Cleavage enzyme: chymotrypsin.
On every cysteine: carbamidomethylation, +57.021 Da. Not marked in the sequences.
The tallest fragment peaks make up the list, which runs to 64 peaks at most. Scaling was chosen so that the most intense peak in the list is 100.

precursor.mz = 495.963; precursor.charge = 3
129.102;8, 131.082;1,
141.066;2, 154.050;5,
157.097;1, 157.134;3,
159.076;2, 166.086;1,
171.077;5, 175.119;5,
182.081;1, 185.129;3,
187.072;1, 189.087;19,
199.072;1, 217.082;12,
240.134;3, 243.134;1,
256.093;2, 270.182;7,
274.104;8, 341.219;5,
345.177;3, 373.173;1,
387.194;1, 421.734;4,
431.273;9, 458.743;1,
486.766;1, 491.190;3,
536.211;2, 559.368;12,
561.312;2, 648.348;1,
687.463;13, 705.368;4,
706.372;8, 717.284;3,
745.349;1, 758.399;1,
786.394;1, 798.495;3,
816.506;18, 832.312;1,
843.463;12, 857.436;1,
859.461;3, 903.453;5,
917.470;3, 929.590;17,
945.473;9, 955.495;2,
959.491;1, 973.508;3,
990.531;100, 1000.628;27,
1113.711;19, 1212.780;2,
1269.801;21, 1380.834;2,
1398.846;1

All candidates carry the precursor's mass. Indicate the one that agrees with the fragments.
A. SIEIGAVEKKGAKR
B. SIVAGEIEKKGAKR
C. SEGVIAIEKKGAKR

SEGVIAIEKKGAKR, labeled C. Matched b and y ions by option: 6 for A, 7 for B and 14 for C.

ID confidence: 0.99
Fragment annotation: 129.102 -> internal GV-CO, 157.097 -> internal GV, 157.134 -> internal IA-CO, 159.076 -> internal EG-CO, 175.119 -> y_1, 185.129 -> internal IA, 187.072 -> internal EG, 189.087 -> a_2, 199.072 -> b_2-H2O, 217.082 -> b_2, 243.134 -> internal IE, 256.093 -> b_3-H2O, 270.182 -> internal GVI, 274.104 -> b_3, 341.219 -> internal GVIA, 345.177 -> a_4, 373.173 -> b_4, 431.273 -> y_4, 559.368 -> y_5, 687.463 -> y_6, 798.495 -> y_7-H2O, 816.506 -> y_7, 929.590 -> y_8, 1000.628 -> y_9, 1113.711 -> y_10, 1212.780 -> y_11, 1269.801 -> y_12, 1380.834 -> y_13-H2O, 1398.846 -> y_13